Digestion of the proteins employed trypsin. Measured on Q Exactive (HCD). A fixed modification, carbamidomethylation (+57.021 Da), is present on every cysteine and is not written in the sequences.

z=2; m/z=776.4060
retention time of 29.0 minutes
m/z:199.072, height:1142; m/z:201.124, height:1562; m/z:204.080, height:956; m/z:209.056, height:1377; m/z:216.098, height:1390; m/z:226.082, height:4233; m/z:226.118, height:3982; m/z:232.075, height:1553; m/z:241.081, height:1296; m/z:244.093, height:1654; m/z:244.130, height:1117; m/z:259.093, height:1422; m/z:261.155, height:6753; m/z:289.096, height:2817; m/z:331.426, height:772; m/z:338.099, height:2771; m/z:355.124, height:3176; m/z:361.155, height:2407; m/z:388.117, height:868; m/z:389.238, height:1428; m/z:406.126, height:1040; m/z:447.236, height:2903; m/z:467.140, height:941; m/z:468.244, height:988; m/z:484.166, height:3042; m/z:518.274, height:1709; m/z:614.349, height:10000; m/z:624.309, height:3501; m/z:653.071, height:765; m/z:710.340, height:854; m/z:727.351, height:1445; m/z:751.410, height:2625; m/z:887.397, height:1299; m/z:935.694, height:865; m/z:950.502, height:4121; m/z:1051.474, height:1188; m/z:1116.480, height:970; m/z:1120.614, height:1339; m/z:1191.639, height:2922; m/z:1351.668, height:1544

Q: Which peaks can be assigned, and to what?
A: y(3) at 389.238 | y(5) at 614.349 | y(6) at 751.410 | y(8) at 950.502 | y(10) at 1120.614 | y(11) at 1191.639 | y(12) at 1351.668 | b(2) at 201.124 | b(3) at 361.155 | internal CAG at 289.096 | internal PQLE at 468.244

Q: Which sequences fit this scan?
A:
  TVCAGLAQHPQLEK [0.99]

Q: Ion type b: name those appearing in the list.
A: b2 and b3.